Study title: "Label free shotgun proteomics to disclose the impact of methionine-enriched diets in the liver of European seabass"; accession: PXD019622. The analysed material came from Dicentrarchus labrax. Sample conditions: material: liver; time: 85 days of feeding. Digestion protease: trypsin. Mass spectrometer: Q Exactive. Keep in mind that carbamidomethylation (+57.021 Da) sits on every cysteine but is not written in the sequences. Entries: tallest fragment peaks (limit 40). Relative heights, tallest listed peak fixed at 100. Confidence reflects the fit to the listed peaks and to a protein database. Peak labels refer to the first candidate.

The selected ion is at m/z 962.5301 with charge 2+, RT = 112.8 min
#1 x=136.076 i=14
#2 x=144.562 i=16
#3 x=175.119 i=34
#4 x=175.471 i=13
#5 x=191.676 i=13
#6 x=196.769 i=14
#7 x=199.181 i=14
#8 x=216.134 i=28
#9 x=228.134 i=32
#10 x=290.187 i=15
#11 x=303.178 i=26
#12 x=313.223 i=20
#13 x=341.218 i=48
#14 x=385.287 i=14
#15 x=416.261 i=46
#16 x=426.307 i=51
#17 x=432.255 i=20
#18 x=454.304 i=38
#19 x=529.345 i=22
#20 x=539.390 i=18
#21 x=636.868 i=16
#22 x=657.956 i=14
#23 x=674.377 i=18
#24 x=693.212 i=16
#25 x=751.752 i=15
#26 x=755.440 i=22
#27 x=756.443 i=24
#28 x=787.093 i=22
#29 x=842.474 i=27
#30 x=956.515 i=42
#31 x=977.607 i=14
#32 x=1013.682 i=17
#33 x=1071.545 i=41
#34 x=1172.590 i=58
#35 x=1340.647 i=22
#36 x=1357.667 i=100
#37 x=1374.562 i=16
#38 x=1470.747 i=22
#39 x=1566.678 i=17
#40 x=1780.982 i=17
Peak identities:
175.119 → y1 +R
303.178 → y2 +Q
416.261 → y3 +I
529.345 → y4 +I
755.440 → y6 +PE
842.474 → y7 +S
956.515 → y8 +N
1071.545 → y9 +D
1172.590 → y10 +T
1357.667 → y12 +GQ
1470.747 → y13 +L
341.218 → b4
454.304 → b5 +L
1340.647 → y12-17
199.181 → a2
313.223 → a4
426.307 → a5
228.134 → internal-LGG
Interpretation: LLGGLLGQTDNSPEIIQR [possible]; else LLGGLLGQTDNSPEILQR [possible]